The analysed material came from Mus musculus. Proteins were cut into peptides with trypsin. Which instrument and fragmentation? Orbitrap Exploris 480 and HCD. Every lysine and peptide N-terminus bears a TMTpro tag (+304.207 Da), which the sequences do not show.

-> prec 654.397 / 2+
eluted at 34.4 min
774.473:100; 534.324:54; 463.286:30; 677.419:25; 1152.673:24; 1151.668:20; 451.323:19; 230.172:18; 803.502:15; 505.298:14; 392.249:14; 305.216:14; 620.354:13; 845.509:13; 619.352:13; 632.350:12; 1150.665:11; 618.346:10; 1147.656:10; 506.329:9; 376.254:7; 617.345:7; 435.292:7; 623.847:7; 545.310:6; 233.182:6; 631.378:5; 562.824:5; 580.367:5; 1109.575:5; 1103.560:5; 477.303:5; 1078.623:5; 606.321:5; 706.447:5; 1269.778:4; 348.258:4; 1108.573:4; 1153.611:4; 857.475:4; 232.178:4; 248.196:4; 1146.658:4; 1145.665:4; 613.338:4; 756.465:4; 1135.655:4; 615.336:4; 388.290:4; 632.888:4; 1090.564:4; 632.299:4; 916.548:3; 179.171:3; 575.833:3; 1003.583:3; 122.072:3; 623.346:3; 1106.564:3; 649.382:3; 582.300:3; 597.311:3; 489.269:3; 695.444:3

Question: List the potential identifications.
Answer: SAAPPEK
Match probability: 99%

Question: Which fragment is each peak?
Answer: 774.473 y4; 534.324 b3; 463.286 b2; 677.419 y3; 451.323 y1; 392.249 b1; 305.216 intact tag; 845.509 y5; 506.329 a3; 435.292 a2; 631.378 b4; 580.367 y2; 857.475 b6; 756.465 y4-H2O; 916.548 y6

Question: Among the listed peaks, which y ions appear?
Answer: y1, y2, y3, y4, y5 and y6.